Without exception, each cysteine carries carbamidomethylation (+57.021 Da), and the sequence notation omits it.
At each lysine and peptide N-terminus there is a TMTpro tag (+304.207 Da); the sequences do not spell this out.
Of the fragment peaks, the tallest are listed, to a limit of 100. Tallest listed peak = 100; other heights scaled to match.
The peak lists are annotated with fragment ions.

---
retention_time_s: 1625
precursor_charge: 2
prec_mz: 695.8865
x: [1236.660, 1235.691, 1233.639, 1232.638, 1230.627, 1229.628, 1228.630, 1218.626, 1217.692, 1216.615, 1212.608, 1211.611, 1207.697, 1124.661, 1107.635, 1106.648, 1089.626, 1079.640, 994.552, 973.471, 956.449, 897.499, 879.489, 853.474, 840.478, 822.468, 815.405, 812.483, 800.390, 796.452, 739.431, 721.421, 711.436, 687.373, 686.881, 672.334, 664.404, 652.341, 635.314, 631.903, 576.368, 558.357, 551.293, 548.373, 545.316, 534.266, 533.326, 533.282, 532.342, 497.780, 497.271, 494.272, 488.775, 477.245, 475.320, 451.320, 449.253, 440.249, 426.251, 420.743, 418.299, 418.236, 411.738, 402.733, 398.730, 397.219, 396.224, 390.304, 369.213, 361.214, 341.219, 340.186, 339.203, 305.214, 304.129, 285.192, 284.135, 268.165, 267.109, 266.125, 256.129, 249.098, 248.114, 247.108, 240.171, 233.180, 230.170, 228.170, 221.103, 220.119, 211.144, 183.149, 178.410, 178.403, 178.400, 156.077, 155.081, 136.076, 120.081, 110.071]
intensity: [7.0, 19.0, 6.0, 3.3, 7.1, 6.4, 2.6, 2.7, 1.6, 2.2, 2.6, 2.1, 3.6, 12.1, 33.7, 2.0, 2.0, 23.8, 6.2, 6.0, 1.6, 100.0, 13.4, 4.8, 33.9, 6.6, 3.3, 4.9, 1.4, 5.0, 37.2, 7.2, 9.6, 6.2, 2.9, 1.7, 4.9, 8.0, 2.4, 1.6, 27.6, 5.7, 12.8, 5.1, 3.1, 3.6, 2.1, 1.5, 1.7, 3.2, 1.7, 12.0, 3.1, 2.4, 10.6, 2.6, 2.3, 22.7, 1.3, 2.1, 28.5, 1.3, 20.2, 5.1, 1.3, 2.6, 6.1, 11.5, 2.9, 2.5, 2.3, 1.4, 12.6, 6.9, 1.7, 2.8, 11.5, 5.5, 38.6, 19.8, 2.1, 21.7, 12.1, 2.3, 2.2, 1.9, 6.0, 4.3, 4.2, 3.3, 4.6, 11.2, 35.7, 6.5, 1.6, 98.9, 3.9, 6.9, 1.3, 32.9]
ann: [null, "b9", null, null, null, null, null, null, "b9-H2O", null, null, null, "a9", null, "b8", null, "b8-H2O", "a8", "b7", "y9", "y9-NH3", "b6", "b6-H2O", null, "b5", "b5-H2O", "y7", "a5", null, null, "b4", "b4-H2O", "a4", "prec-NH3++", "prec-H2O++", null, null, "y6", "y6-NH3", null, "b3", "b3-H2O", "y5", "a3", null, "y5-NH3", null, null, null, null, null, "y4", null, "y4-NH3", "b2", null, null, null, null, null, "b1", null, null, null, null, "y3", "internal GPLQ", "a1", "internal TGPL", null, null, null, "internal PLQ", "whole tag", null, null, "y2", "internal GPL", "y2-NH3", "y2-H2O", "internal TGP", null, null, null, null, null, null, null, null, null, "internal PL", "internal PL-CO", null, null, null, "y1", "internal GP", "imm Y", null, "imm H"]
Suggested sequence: IGTYTGPLQH
Match confidence: confident, 99%
Calculated monoisotopic mass: 1389.7577 Da | Error: +0.5 ppm | Matched intensity: 73% | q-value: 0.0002 | Protein match: Cytosolic purine 5'-nucleotidase (NT5C2, P49902) | Protein positions: 314-323 | Neutral mass: 1389.758 Da

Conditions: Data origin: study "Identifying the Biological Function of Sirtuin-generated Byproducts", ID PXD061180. Taxon: Homo sapiens. Recorded for this sample: strain: HCT116; material: cell lysate; extract: soluble fraction after 48-58 °C heat gradient; multiplexed treatments: water control, O-acetyl-ADP-ribose, ADP-ribose, nicotinamide, NAD, AMP (1 mM each). Proteolysis was carried out with trypsin. How were the spectra acquired? On Orbitrap Fusion Lumos, using HCD.